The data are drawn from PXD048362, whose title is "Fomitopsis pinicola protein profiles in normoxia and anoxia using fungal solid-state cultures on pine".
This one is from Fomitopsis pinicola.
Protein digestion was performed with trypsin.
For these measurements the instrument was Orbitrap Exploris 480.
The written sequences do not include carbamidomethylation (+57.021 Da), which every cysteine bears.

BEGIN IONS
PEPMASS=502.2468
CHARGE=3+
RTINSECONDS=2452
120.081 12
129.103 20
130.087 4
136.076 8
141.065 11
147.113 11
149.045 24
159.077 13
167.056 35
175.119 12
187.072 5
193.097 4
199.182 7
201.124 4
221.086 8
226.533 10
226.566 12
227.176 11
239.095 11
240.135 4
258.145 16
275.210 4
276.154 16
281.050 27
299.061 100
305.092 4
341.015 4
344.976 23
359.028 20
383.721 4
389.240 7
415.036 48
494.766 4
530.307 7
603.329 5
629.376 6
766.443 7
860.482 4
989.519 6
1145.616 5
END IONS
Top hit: GEGYNFAHVVNAAR
Probability correct: 90%
Backbone bonds with an ion: 5 of 13
From protein: GB1/RHD3-type G domain-containing protein (SEY1, S8G2Q9)
Fragment annotation:
immonium F 120.081
immonium Y 136.076
a2 159.077
y1 175.119
b2 187.072
y7²⁺ 383.721
y5 530.307
y6 629.376
y7 766.443